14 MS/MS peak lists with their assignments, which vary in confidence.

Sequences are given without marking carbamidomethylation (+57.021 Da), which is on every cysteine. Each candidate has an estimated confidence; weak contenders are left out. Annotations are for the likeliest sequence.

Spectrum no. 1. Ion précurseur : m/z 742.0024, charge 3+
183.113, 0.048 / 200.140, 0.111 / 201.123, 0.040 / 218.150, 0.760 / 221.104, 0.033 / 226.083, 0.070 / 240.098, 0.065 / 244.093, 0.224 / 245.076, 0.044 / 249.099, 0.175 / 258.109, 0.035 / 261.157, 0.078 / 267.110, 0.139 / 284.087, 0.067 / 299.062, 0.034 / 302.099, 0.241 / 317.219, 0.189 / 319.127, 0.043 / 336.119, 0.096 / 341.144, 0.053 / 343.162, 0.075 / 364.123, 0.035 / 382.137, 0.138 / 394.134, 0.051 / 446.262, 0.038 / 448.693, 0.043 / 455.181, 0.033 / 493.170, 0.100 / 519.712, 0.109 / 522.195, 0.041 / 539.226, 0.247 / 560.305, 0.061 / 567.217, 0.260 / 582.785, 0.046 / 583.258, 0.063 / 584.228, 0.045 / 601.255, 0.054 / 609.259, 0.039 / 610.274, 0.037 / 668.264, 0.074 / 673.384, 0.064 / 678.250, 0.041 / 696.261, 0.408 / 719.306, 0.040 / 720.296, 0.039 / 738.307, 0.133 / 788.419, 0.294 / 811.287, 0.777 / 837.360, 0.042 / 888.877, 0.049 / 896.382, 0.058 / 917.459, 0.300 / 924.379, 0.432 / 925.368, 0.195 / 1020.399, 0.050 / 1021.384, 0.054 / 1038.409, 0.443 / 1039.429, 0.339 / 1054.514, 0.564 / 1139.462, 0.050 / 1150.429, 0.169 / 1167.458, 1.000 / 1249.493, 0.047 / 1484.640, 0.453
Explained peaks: 200.140 = y2-18, 201.123 = y2-17, 218.150 = y2, 317.219 = y3, 446.262 = y4, 719.306 = b5, 1139.462 = b9
ID: CIQMWFDSAQGNPNEEVAK [probable]

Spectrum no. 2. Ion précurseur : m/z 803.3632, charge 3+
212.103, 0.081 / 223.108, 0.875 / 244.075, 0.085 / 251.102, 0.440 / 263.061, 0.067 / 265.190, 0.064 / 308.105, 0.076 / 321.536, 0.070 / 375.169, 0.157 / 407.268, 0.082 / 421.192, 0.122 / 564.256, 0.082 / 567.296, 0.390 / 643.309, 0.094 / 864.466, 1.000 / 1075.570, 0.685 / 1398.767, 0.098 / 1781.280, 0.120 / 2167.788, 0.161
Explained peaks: 212.103 = internal PN, 223.108 = a2, 251.102 = b2, 308.105 = internal CF, 375.169 = internal SMVG, 407.268 = y3, 421.192 = internal CFL, 564.256 = b5-18, 567.296 = y4, 864.466 = y7, 1075.570 = y9
ID: SYLSMVGSCCTSPNPTVCFLK [probable]

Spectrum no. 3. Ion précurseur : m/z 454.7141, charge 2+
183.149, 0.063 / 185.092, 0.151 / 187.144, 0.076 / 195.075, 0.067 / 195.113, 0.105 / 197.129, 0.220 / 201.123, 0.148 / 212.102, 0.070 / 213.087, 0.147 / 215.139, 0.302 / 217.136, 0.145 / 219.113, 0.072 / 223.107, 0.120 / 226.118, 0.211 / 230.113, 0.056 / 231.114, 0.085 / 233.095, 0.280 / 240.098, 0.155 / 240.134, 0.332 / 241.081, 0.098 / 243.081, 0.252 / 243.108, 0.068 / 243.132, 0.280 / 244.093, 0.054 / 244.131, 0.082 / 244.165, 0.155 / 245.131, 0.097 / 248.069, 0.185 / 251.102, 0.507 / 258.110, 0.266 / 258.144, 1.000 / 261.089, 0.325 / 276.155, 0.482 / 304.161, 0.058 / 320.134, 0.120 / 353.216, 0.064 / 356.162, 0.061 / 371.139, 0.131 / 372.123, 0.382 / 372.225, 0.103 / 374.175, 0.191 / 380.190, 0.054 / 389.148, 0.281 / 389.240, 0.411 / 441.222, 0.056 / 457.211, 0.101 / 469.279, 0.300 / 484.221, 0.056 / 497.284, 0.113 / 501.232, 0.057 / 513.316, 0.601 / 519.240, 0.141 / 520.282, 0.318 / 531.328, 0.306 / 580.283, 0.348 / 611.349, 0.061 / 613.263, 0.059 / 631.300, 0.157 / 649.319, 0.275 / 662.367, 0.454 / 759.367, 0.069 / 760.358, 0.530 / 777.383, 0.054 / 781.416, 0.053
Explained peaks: 243.081 = b2-17, 258.144 = y2-18, 276.155 = y2, 356.162 = internal EML-18, 371.139 = b3-18, 372.123 = b3-17, 374.175 = internal EML, 380.190 = y6-18^2+, 389.148 = b3, 389.240 = y3, 520.282 = y4, 649.319 = y5, 759.367 = y6-18, 760.358 = y6-17, 777.383 = y6
ID: MQEMLEK [confident]

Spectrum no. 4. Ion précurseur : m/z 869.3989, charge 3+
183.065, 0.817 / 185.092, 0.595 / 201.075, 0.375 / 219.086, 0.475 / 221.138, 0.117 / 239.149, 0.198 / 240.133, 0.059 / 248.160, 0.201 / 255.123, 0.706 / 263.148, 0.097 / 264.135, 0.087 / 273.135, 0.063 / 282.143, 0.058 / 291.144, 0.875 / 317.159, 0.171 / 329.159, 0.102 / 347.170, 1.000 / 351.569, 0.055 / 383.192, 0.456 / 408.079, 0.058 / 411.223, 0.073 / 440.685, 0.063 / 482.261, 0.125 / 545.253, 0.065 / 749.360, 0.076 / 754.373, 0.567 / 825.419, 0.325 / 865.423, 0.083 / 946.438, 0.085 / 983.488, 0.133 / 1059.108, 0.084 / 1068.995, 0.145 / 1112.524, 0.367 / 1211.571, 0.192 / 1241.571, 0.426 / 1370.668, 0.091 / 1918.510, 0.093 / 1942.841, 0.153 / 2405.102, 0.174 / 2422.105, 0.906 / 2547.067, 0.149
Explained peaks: 185.092 = b2, 248.160 = y2, 264.135 = b3-18, 282.143 = b3, 383.192 = internal PPST, 411.223 = y3, 482.261 = y4, 749.360 = y15^2+, 754.373 = y8, 825.419 = y9, 946.438 = y19^2+, 983.488 = y11, 1068.995 = y22^2+, 1112.524 = y12, 1211.571 = y25^2+, 1241.571 = y13, 2405.102 = y25-17, 2422.105 = y25
ID: SPPSTGSTYGSSQKEESAASGGAAYTK [confident]

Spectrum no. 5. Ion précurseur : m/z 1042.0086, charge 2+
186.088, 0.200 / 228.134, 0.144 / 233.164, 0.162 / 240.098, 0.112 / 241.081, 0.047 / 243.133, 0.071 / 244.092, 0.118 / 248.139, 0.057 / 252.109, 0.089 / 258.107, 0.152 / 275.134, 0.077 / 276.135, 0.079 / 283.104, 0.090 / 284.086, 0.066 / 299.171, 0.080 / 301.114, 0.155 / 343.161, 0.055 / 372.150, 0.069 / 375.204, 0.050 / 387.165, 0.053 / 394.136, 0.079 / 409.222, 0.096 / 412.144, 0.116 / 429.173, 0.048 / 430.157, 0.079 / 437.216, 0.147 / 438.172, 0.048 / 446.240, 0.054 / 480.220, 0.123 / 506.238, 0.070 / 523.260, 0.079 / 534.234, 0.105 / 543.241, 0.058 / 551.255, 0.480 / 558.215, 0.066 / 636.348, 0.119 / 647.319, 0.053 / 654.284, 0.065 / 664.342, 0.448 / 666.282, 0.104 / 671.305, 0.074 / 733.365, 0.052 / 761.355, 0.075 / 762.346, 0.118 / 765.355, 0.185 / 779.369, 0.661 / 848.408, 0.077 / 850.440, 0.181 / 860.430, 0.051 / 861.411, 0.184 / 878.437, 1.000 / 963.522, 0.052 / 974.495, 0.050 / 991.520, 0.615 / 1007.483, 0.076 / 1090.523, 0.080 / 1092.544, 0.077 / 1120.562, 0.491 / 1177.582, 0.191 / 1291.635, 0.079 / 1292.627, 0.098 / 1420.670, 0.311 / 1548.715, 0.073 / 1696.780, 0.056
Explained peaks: 228.134 = b2, 437.216 = internal LHDA, 480.220 = b4, 523.260 = a5, 534.234 = b5-17, 551.255 = b5, 636.348 = a6, 647.319 = b6-17, 664.342 = b6, 733.365 = b7-18, 1120.562 = y10-18
ID: NLHDALSGHTSNNIYEAVK [possible]

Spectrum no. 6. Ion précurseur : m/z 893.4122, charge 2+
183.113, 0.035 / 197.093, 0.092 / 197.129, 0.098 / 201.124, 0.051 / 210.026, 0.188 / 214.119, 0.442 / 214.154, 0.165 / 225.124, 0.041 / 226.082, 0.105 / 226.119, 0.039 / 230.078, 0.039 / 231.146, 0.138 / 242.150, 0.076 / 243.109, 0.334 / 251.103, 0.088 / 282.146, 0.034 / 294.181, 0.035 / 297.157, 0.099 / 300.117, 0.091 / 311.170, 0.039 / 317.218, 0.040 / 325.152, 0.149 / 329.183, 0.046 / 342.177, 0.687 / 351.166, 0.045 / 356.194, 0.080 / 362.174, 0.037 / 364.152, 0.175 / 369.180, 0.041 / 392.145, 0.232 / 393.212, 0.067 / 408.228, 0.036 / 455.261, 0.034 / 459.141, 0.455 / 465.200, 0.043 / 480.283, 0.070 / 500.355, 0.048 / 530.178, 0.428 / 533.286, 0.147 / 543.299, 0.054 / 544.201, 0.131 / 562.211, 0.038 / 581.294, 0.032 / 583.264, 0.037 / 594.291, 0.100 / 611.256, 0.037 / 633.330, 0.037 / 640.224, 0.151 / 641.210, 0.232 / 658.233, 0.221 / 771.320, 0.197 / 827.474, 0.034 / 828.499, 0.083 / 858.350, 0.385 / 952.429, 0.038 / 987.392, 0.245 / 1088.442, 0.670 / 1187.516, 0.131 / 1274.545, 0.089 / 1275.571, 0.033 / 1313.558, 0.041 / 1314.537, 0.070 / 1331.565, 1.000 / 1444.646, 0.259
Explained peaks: none made
ID: no reliable match

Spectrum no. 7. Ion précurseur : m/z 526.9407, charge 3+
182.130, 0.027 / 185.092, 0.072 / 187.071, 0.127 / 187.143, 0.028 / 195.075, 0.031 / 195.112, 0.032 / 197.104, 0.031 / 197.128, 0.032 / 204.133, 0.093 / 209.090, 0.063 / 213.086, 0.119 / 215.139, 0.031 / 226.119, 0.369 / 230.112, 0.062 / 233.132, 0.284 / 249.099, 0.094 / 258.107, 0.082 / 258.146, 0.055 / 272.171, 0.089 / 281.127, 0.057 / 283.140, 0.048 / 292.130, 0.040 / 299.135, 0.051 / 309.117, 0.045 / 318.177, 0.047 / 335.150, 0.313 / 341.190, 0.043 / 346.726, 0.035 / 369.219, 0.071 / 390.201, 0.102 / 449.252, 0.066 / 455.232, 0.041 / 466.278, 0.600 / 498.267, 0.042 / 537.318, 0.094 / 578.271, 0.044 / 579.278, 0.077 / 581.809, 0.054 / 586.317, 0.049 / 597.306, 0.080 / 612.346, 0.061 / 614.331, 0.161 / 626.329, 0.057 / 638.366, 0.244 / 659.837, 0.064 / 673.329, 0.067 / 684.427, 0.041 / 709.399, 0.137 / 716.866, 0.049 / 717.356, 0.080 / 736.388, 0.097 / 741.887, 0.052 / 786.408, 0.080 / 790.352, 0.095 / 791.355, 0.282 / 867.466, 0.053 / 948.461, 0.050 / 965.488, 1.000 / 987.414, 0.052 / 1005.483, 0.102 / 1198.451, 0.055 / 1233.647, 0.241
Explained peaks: none made
ID: none found

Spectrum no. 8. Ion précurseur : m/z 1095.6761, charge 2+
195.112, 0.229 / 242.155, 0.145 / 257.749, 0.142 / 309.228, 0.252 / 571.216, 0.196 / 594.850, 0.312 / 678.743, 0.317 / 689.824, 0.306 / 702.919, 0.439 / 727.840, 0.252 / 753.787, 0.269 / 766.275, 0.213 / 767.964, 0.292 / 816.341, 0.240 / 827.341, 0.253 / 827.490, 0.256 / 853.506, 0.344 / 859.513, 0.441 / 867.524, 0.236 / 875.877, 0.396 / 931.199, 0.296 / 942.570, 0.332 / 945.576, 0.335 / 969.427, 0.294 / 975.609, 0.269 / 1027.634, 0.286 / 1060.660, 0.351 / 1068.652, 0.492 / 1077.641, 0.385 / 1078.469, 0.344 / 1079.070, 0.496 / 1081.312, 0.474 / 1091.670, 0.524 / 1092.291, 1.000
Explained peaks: none made
ID: unknown

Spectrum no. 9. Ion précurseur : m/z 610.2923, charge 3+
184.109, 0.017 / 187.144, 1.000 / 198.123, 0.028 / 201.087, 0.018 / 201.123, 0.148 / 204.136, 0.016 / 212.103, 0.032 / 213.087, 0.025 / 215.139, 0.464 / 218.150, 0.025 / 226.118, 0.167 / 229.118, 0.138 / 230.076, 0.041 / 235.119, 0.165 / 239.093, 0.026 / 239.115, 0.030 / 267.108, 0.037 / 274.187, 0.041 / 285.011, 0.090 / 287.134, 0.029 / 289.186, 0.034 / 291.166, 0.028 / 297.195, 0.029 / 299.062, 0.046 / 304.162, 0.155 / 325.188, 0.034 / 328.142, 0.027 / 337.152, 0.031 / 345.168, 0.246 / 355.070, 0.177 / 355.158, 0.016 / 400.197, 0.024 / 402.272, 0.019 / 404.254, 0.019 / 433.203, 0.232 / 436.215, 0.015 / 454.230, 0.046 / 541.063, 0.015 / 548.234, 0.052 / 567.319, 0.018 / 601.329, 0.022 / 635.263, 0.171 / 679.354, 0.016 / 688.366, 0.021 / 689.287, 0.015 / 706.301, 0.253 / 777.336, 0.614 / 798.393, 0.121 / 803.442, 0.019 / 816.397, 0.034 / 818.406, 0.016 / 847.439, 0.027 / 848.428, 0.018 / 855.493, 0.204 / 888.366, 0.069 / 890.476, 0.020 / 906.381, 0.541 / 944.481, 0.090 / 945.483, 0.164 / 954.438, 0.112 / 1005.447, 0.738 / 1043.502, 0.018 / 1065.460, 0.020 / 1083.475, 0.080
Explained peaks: none made
ID: unassigned

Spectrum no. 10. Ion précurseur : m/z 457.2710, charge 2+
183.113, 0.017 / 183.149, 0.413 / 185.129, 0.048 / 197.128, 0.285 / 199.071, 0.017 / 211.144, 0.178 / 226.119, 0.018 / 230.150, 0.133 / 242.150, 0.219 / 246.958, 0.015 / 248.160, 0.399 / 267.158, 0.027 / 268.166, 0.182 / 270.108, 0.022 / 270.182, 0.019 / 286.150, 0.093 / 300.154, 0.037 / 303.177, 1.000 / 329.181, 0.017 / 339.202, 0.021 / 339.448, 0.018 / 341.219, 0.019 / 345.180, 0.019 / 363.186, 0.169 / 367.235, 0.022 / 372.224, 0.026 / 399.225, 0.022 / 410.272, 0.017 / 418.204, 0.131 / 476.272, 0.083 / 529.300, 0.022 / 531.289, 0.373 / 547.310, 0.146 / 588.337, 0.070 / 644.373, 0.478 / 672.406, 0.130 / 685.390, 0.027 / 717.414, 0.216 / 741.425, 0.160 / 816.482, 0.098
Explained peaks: none made
ID: not identified

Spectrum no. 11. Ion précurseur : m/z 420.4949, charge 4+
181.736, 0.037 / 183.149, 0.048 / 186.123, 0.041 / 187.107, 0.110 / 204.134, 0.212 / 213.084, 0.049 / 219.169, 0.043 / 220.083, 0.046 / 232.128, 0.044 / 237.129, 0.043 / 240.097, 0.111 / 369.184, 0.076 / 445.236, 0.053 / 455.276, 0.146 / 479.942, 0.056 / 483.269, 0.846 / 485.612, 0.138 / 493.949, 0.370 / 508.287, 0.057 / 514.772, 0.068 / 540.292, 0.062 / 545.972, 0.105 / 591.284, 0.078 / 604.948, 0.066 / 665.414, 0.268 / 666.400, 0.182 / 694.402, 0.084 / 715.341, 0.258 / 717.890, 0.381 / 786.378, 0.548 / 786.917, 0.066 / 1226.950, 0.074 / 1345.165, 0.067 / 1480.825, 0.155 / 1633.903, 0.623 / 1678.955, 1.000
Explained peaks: none made
ID: unknown

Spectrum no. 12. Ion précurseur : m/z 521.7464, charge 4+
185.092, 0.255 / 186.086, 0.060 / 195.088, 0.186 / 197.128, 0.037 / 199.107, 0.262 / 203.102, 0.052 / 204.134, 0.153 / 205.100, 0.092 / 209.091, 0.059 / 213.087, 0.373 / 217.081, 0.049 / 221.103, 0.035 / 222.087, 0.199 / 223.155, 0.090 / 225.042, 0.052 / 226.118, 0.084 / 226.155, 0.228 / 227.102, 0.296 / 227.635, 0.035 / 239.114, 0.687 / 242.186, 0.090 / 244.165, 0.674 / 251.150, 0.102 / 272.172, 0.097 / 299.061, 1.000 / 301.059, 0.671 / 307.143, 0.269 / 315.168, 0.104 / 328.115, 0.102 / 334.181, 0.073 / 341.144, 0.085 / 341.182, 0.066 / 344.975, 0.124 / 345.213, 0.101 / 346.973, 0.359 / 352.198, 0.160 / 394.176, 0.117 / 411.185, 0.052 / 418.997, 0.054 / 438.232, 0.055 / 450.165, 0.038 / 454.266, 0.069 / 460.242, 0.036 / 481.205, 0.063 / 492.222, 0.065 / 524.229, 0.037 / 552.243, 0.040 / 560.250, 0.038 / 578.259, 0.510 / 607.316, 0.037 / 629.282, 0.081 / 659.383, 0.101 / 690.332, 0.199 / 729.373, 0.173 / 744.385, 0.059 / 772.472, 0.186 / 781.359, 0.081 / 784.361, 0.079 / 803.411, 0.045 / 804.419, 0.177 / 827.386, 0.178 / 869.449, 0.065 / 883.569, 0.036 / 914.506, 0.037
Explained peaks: 227.635 = b4^2+, 242.186 = b2, 307.143 = y2, 394.176 = y3, 454.266 = b4, 481.205 = y4, 560.250 = y5-18, 578.259 = y5
ID: LKPDPEPDDKNQEPSSCK [probable]

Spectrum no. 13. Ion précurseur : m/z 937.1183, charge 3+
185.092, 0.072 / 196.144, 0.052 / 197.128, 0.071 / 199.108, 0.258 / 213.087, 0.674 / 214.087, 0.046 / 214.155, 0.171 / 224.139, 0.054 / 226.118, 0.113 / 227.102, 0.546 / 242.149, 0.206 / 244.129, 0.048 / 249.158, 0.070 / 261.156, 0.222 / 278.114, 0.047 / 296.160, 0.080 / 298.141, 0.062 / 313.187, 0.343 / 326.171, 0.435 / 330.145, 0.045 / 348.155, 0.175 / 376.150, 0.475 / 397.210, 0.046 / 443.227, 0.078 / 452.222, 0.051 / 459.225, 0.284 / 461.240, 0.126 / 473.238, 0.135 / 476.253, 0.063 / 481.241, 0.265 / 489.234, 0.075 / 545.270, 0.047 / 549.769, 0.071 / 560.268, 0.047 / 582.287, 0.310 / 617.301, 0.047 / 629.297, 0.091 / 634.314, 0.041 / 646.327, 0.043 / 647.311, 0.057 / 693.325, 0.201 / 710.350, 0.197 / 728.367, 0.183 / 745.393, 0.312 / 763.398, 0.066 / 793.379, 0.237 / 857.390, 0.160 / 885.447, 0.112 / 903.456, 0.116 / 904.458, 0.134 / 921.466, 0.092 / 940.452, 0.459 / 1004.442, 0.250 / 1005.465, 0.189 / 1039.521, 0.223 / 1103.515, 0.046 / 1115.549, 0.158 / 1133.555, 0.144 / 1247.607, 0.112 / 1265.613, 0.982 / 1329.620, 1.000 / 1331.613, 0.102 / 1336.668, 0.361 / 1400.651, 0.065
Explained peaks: 185.092 = internal PD-28, 199.108 = internal TP, 213.087 = internal PD, 214.155 = a2, 224.139 = b2-18, 227.102 = internal PE, 242.149 = b2, 244.129 = y2-17, 261.156 = y2, 278.114 = internal YN, 296.160 = b3-17, 298.141 = internal APE, 313.187 = b3, 326.171 = internal PEV, 376.150 = internal PDY, 397.210 = internal APEV, 459.225 = b4-17, 473.238 = internal PEVF, 476.253 = b4, 481.241 = y4, 489.234 = internal PDYI, 545.270 = b5-18, 560.268 = internal PDYIA, 582.287 = y5, 646.327 = b6-18, 647.311 = b6-17, 693.325 = y6-17, 710.350 = y6, 745.393 = b7-18, 763.398 = b7, 793.379 = y7-64, 857.390 = y7, 903.456 = b9-18, 904.458 = b9-18 13C, 921.466 = b9, 940.452 = y8-64, 1004.442 = y8, 1039.521 = y9-64, 1103.515 = y9, 1115.549 = b11-18, 1133.555 = b11, 1265.613 = y11-64, 1329.620 = y11, 1400.651 = y12
ID: QLAYSTVGTPDYIAPEVFM[Oxidation]QTGYNK [confident]

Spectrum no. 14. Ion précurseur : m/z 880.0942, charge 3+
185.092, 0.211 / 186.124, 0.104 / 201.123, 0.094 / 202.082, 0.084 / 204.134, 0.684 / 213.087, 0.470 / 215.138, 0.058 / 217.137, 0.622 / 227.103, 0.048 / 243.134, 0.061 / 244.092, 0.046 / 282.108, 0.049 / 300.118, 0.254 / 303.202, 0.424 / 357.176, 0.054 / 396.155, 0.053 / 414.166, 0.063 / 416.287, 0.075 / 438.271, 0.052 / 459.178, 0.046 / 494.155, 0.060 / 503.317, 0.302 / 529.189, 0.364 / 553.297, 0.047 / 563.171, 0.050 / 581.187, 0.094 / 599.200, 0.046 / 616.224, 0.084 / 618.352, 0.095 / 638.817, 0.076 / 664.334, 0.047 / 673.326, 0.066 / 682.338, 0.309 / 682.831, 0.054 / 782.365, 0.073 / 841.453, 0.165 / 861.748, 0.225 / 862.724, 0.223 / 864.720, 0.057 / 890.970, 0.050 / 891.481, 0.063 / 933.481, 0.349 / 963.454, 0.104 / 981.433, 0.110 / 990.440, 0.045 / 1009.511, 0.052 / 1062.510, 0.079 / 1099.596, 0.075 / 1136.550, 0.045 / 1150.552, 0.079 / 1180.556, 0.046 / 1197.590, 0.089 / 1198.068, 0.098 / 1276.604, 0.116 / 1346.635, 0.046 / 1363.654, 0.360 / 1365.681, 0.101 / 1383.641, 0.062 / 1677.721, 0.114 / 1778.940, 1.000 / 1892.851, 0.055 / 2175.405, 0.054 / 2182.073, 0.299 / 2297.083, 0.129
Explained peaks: 185.092 = internal SP, 186.124 = y2-18, 201.123 = internal SL, 202.082 = internal SN, 204.134 = y2, 213.087 = internal PD, 217.137 = a2, 227.103 = internal EP, 282.108 = internal PDS-18, 300.118 = internal PDS, 303.202 = y3, 416.287 = y4, 503.317 = y5, 529.189 = internal PDSND, 616.224 = internal PDSNDS, 618.352 = y6, 841.453 = y16^2+, 933.481 = y18^2+, 1099.596 = y11, 1197.590 = y23^2+, 1778.940 = y17, 2182.073 = y21, 2297.083 = y22
ID: IMPDSNDSPPAEREPGEVVDSLVGK [confident]

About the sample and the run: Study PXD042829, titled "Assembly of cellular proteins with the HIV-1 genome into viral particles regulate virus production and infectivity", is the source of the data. The sample was prepared from Homo sapiens. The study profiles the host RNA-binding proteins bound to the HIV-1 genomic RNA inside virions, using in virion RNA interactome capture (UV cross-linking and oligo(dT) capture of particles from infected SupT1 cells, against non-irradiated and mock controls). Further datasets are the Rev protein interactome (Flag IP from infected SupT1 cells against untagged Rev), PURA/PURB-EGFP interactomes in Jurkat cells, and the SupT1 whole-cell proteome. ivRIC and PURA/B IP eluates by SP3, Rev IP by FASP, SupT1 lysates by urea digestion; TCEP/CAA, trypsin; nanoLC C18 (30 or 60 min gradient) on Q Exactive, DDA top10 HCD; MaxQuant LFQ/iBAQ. For digestion, trypsin was used. The data come from Q Exactive. The software merged each recognised isotope cluster into one peak at charge 1.